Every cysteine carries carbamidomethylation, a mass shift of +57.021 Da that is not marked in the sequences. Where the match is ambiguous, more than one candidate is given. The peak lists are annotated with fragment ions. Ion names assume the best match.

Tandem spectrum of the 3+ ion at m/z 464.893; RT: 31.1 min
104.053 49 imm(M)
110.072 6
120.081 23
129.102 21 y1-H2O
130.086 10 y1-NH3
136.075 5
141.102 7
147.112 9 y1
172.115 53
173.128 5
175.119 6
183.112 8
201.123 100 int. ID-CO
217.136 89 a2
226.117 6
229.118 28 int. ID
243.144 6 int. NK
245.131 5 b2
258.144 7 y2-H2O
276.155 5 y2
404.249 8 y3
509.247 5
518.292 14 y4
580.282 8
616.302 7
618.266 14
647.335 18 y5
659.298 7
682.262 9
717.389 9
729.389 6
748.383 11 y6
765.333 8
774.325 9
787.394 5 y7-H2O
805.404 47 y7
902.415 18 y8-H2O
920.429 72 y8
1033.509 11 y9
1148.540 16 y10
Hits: {"MIDLDGTENKEK": 0.99}
Calculated mass: 1391.6602 Da
Explained intensity: 73%
Source protein: Enolase (ENO, Q27877)
Position in protein: 94-105
Taxon: Schistosoma mansoni

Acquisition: Sampled organism(s): Schistosoma mansoni. Sample conditions: material: esophageal fragment of adult worm; time: adult, 45 days after mouse infection. The proteins underwent trypsin digestion. Recorded on Q Exactive HF.